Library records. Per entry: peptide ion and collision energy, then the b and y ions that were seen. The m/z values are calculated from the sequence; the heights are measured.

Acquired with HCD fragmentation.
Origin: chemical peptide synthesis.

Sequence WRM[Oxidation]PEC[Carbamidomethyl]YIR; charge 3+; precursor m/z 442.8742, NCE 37
	175.119;100 (y1)
	245.615;9 (b3^2)
	288.203;29 (y2)
	343.188;26 (b2)
	419.200;3 (y6^2)
	451.266;43 (y3)
	490.223;27 (b3)
	570.768;6 (y8^2)
	611.297;72 (y4)
	716.318;3 (b5)
	740.340;12 (y5)
	837.392;14 (y6)

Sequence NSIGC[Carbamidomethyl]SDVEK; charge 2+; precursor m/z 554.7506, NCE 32
	147.113;5 (y1)
	202.082;26 (b2)
	276.155;6 (y2)
	315.166;12 (b3)
	375.224;6 (y3)
	454.213;3 (y8^2)
	490.251;3 (y4)
	577.283;8 (y5)
	737.313;12 (y6)
	794.335;100 (y7)
	907.419;28 (y8)
	994.451;3 (y9)

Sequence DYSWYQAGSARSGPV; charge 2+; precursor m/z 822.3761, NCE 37
	215.139;45 (y2)
	272.160;6 (y3)
	279.098;43 (b2)
	359.193;4 (y4)
	366.130;21 (b3)
	515.294;12 (y5)
	586.331;18 (y6)
	673.363;15 (y7)
	730.384;84 (y8)
	801.421;100 (y9)
	929.480;85 (y10)
	1092.543;85 (y11)
	1278.623;11 (y12)
	1365.655;7 (y13)

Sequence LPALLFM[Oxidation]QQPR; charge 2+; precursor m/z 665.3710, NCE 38
	175.119;16 (y1)
	211.144;38 (b2)
	272.172;27 (y2)
	282.181;100 (b3)
	395.265;32 (b4)
	400.230;7 (y3)
	411.700;4 (y6^2)
	468.242;2 (y7^2)
	528.289;17 (y4)
	608.829;9 (y10^2)
	675.324;18 (y5)
	822.393;50 (y6)
	935.477;36 (y7)
	1048.561;21 (y8)
	1119.598;24 (y9)
	1216.651;6 (y10)

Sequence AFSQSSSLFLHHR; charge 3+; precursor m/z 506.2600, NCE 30
	175.119;19 (y1)
	219.113;34 (b2)
	225.122;4 (y3^2)
	281.664;3 (y4^2)
	306.145;5 (b3)
	312.178;28 (y2)
	355.198;5 (y5^2)
	411.740;4 (y6^2)
	449.237;43 (y3)
	455.256;6 (y7^2)
	498.772;20 (y8^2)
	542.288;54 (y9^2)
	562.321;28 (y4)
	606.318;13 (y10^2)
	649.834;100 (y11^2)
	709.389;34 (y5)
	723.368;5 (y12^2)
	822.473;13 (y6)
	909.505;15 (y7)
	996.537;14 (y8)
	1083.569;28 (y9)

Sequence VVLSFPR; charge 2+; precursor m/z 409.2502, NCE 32
	175.119;4 (y1)
	199.144;18 (b2)
	272.172;6 (y2)
	419.240;7 (y3)
	506.272;39 (y4)
	619.356;100 (y5)
	718.425;16 (y6)

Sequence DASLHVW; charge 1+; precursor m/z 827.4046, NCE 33
	187.071;5 (b2)
	205.097;6 (y1)
	274.103;14 (b3)
	304.166;4 (y2)
	387.187;4 (b4)
	441.224;33 (y3)
	524.246;100 (b5)
	554.309;3 (y4)
	623.315;35 (b6)
	641.341;4 (y5)
	712.378;2 (y6)

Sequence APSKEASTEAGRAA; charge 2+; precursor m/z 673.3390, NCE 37
	169.097;29 (b2)
	256.129;12 (b3)
	374.215;9 (y4)
	384.224;11 (b4)
	445.252;24 (y5)
	513.267;19 (b5)
	545.778;32 (y11^2)
	574.294;16 (y6)
	584.304;16 (b6)
	589.294;17 (y12^2)
	593.297;8 (b12^2)
	628.815;13 (b13^2)
	637.820;45 (y13^2)
	675.342;17 (y7)
	762.374;66 (y8)
	833.411;97 (y9)
	962.454;100 (y10)
	1090.549;18 (y11)
	1177.581;62 (y12)